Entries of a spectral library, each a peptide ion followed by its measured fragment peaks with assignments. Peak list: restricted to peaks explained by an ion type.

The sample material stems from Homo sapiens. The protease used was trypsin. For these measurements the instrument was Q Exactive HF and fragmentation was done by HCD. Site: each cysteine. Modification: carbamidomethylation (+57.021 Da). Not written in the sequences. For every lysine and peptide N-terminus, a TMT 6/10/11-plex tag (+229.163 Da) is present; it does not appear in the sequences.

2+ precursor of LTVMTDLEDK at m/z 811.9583
pk 1280.662 6 "y9"
pk 1247.640 6 "b9"
pk 1179.612 3 "y8"
pk 1132.612 5 "b8"
pk 1080.545 9 "y7"
pk 1003.571 3 "b7"
pk 949.504 7 "y6"
pk 890.486 24 "b6"
pk 872.475 3 "b6-18"
pk 848.457 5 "y5"
pk 775.459 4 "b5"
pk 733.429 17 "y4"
pk 674.411 12 "b4"
pk 646.416 3 "a4"
pk 620.345 7 "y3"
pk 543.371 19 "b3"
pk 525.360 5 "b3-18"
pk 515.376 8 "a3"
pk 491.303 12 "y2"
pk 444.302 31 "b2"
pk 426.291 5 "b2-18"
pk 416.307 4 "a2"
pk 376.276 48 "y1"
pk 348.122 3 "int MTD"
pk 343.254 25 "b1"
pk 315.259 18 "a1"
pk 230.170 100 "intact tag"
pk 201.123 4 "int TV"
pk 173.128 2 "int TV-28"
Chance of being right: 0.99

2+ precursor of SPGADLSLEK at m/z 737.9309
pk 1158.656 8 "y9"
pk 933.545 3 "y6"
pk 857.456 5 "b7"
pk 839.446 2 "b7-18"
pk 818.518 9 "y5"
pk 770.426 6 "b6"
pk 705.434 12 "y4"
pk 657.340 19 "b5"
pk 618.402 7 "y3"
pk 542.314 2 "b4"
pk 514.321 3 "a4"
pk 505.318 10 "y2"
pk 471.276 3 "b3"
pk 454.230 2 "int PGADL"
pk 376.276 25 "y1"
pk 341.145 15 "int PGAD"
pk 317.202 29 "b1"
pk 289.207 22 "a1"
pk 230.170 100 "intact tag"
pk 226.119 5 "int PGA"
Chance of being right: 0.99

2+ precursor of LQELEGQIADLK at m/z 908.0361
pk 1326.710 7 "b10"
pk 1140.648 4 "b8"
pk 1027.563 14 "b7"
pk 973.585 7 "y7"
pk 899.503 9 "b6"
pk 842.483 12 "b5"
pk 788.508 6 "y5"
pk 713.440 11 "b4"
pk 675.424 10 "y4"
pk 604.388 7 "y3"
pk 600.356 28 "b3"
pk 572.361 11 "a3"
pk 489.360 46 "y2"
pk 471.313 14 "b2"
pk 376.276 47 "y1"
pk 343.254 17 "b1"
pk 315.259 13 "a1"
pk 230.170 100 "intact tag"
Chance of being right: 0.99

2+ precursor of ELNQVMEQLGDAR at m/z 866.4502
pk 1486.742 3 "b11"
pk 1373.684 7 "y12"
pk 1260.600 6 "y11"
pk 1243.574 2 "y11-17"
pk 1201.610 5 "b8"
pk 1146.557 3 "y10"
pk 1129.531 3 "y10-17"
pk 1073.550 8 "b7"
pk 1018.499 6 "y9"
pk 944.507 9 "b6"
pk 919.431 8 "y8"
pk 813.467 24 "b5"
pk 796.440 3 "b5-17"
pk 788.390 4 "y7"
pk 785.472 7 "a5"
pk 714.399 39 "b4"
pk 686.404 12 "a4"
pk 659.347 8 "y6"
pk 642.320 3 "y6-17"
pk 586.340 19 "b3"
pk 558.345 4 "a3"
pk 531.287 3 "y5"
pk 472.297 14 "b2"
pk 444.302 6 "a2"
pk 389.149 4 "int MEQ"
pk 359.212 39 "b1"
pk 356.193 3 "int LNQ"
pk 342.177 3 "int NQV"
pk 331.218 21 "a1"
pk 286.140 4 "int LGD"
pk 261.090 4 "int ME"
pk 258.109 3 "int EQ"
pk 246.156 100 "y2"
pk 243.109 4 "int NQ"
pk 240.098 3 "int EQ-18"
pk 230.170 46 "intact tag"
pk 229.130 10 "y2-17"
pk 175.119 27 "y1"
pk 158.092 11 "y1-17"
pk 112.087 4 "imm. R-17"
Chance of being right: 0.99